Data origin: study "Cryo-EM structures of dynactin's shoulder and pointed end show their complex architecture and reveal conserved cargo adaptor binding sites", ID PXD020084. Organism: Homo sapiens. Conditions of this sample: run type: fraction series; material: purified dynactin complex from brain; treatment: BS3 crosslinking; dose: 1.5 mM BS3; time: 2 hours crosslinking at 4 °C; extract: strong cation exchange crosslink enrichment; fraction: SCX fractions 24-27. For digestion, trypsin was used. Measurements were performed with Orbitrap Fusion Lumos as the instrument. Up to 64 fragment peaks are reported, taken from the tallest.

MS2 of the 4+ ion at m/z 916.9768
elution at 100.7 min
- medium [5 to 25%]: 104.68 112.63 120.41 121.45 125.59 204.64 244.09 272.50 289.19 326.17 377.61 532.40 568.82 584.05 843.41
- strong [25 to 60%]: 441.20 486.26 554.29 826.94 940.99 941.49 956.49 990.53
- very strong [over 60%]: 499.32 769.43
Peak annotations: 289.19: y3+ +AAK, 499.32: y5+ +PL, 769.43: y14++, 826.94: y15++ +D, 940.99: y17++ +DI, 990.53: y18++ +V, 941.49: y25+++, 486.26: b4+, 843.41: b7+ +DLE, 956.49: b8+ +L, 244.09: QD internal, 326.17: IDP internal, 441.20: DIDP internal
Best match: DKEIDLELLQDLMEVDIDPLDIDLEKDPLAAK
P(correct): 90%
Modifications: none | Precursor mass error: +2.4 ppm | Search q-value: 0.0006 | Protein's organism: Homo sapiens | Measured neutral mass: 3663.878 Da